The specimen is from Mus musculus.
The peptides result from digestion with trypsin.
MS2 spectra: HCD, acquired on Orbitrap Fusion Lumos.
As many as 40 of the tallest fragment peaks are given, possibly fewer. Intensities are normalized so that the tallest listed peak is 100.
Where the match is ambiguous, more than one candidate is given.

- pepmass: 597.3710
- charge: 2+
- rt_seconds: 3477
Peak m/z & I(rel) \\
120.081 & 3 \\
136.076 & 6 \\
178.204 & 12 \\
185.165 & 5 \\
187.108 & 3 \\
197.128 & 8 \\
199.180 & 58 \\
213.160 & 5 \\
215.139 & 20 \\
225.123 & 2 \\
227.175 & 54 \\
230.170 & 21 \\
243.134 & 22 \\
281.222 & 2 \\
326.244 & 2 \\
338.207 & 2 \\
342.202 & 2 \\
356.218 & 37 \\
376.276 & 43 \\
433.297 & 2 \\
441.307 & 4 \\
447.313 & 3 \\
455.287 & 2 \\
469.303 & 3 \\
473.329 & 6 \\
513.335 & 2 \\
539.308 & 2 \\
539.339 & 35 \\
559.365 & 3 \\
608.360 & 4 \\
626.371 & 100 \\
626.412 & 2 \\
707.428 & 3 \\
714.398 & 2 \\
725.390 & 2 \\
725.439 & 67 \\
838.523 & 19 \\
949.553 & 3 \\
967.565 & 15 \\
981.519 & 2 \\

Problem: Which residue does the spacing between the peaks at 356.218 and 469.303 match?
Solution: Delta = 113.085; match: leucine or isoleucine (L/I) (residue mass 113.084).

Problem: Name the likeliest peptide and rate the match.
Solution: LLEIVSYK[TMT6plex]
Reliability: 0.99

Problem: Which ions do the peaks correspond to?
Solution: 376.276 [y1 +K[TMT6plex]], 539.339 [y2 +Y], 626.371 [y3 +S], 725.439 [y4 +V], 838.523 [y5 +I], 967.565 [y6 +E], 227.175 [b2 +LL], 356.218 [b3 +E], 469.303 [b4 +I], 608.360 [y3-H2O], 707.428 [y4-H2O], 949.553 [y6-H2O], 338.207 [b3-H2O], 199.180 [a2], 441.307 [a4], 185.165 [int IV-CO], 187.108 [int VS], 213.160 [int IV], 215.139 [int LE-CO], 225.123 [int LE-H2O], 243.134 [int LE], 342.202 [int EIV], 455.287 [int LEIV], 136.076 [Imm-Y], 230.170 [whole tag]